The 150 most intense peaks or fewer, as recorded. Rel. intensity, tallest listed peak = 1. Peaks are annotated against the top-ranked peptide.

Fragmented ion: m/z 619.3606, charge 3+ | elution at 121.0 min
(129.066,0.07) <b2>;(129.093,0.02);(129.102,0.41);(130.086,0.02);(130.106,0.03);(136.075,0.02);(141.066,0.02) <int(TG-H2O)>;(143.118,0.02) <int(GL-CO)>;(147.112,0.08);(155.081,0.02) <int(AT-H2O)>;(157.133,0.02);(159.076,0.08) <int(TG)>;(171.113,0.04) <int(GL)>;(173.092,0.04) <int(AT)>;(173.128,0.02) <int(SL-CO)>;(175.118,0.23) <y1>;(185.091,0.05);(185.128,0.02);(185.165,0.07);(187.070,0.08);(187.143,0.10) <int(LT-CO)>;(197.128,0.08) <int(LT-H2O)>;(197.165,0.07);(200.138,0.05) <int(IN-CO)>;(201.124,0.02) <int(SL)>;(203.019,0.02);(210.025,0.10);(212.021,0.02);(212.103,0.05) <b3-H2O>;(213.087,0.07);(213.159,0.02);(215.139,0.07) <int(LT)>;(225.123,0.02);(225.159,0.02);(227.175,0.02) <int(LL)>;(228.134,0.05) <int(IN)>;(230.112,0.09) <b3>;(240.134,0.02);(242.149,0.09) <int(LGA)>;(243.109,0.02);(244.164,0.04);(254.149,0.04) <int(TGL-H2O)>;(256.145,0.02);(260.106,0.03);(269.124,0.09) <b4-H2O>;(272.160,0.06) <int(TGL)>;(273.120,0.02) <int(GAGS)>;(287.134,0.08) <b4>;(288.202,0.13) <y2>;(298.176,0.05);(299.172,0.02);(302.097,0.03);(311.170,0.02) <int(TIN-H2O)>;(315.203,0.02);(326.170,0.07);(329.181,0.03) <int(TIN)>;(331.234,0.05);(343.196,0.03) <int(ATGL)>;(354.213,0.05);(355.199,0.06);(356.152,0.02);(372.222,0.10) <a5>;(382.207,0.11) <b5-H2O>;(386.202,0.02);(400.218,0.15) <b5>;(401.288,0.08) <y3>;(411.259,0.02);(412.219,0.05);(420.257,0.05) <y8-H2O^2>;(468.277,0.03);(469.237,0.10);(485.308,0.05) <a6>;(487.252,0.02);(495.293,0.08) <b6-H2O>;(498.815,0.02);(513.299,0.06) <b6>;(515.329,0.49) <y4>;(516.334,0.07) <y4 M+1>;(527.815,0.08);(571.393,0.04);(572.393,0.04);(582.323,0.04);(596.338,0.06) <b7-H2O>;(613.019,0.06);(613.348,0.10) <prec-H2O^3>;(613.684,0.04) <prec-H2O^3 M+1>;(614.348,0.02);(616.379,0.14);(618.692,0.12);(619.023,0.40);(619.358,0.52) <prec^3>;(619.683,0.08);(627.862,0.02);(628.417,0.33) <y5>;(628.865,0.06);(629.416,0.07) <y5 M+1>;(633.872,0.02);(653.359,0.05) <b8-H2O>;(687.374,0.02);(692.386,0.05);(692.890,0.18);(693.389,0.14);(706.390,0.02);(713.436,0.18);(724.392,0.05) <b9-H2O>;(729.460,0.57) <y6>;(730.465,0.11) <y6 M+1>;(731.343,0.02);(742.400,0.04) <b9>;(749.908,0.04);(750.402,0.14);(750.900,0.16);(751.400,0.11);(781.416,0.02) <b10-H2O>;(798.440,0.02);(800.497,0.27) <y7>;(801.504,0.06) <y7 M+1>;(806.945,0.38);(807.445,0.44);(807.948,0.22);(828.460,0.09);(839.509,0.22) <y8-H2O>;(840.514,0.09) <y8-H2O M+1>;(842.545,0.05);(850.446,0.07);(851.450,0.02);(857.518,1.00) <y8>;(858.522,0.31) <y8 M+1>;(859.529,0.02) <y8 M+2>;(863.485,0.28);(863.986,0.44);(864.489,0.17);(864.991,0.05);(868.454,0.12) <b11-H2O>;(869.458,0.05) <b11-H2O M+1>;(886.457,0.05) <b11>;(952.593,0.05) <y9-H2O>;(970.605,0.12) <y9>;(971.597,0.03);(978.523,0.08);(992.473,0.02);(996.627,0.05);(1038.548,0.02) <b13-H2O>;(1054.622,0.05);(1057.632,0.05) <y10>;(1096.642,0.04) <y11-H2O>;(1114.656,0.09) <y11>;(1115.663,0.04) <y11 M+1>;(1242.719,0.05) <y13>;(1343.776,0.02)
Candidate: GATGLLTGAGSLGATINLIR
ID confidence: firm, 99%
Chemical formula: C80H142N24O26
Theoretical neutral mass: 1855.0527 Da
Precursor mass error: +3.9 ppm
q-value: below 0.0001
Source protein: Ferripyoverdine receptor (fpvA, P48632)
Protein positions: 251-270
Stretches of unproven order: G1-A2, G8-A9

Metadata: Taxon: Pseudomonas aeruginosa PAO1. Recorded for this sample: strain: PAO1; material: cell lysate; medium: iron-starvation medium. The digestion used trypsin. What were the spectra measured on? Q Exactive.